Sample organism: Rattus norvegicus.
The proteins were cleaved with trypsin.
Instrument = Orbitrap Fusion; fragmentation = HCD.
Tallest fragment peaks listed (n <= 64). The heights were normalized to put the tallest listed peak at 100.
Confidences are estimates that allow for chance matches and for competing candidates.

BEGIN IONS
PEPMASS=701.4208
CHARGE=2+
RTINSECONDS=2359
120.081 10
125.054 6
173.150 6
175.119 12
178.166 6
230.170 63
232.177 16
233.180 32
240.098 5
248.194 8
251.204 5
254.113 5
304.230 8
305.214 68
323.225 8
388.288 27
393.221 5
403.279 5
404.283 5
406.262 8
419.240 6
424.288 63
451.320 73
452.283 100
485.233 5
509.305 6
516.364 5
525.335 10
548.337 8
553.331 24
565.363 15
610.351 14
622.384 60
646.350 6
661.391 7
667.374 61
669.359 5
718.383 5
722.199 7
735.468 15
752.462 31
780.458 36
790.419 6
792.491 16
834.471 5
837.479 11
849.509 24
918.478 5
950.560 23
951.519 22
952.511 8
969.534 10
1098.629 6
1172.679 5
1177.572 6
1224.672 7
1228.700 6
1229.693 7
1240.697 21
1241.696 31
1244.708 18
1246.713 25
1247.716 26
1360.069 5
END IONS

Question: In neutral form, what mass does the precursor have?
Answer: The m/z less the proton mass (1.00728), all multiplied by 2, is 1400.827 Da.

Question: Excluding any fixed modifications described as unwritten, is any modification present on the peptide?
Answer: Yes, the peptide has a TMTpro tag on the N-terminus and a TMTpro tag on K8.

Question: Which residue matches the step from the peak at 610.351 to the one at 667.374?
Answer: A difference of 57.023 is observed; it matches glycine (G), residue mass 57.021.

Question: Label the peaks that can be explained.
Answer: F immonium 120.081 | intact tag 305.214 | a1 424.288 | y1 451.320 | b1 452.283 | a2 525.335 | y2-NH3 548.337 | b2 553.331 | y2 565.363 | b3 610.351 | y3 622.384 | b4 667.374 | y4 735.468 | a5 752.462 | b5 780.458 | y5 792.491 | b6 837.479 | y6 849.509 | y7 950.560 | b7 951.519

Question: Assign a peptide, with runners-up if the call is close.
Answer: (tmtpro)-FTGGIGNK(tmtpro)
Probability: 0.99
Close rivals: none close